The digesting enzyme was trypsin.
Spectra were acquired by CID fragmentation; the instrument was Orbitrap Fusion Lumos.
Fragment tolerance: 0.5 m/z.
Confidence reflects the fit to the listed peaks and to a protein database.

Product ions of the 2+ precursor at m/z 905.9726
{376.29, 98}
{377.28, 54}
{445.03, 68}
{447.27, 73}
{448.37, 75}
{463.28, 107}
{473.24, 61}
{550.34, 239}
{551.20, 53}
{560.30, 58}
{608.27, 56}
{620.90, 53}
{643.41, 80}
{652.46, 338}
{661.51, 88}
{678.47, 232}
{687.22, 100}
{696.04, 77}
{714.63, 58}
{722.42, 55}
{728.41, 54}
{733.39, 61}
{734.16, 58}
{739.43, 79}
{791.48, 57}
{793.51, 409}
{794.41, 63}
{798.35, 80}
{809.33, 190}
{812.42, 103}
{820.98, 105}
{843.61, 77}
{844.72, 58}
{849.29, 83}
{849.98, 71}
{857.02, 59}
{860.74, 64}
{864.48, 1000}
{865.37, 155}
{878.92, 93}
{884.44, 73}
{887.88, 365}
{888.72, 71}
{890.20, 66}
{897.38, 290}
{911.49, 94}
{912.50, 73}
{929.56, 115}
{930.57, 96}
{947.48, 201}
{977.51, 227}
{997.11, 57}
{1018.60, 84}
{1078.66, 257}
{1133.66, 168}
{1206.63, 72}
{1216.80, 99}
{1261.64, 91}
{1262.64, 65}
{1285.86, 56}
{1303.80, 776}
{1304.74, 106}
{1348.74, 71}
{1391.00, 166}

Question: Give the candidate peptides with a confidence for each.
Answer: IGYSSPQTLADQSSK(tmt) (99%)

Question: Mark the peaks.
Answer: 376.29 y(1), 463.28 y(2), 550.34 y(3), 551.20 y(3) isotope, 643.41 y(10)-H2O++, 652.46 y(10)++, 661.51 y(4)-NH3, 678.47 y(4), 696.04 y(11)++, 733.39 b(7), 739.43 y(12)++, 793.51 y(5), 794.41 y(5) isotope, 820.98 y(13)++, 864.48 y(6), 865.37 y(6) isotope, 929.56 b(9)-H2O, 947.48 b(9), 977.51 y(7), 1018.60 b(10), 1078.66 y(8), 1133.66 b(11), 1206.63 y(9), 1261.64 b(12), 1262.64 b(12) isotope, 1285.86 y(10)-H2O, 1303.80 y(10), 1304.74 y(10) isotope, 1348.74 b(13)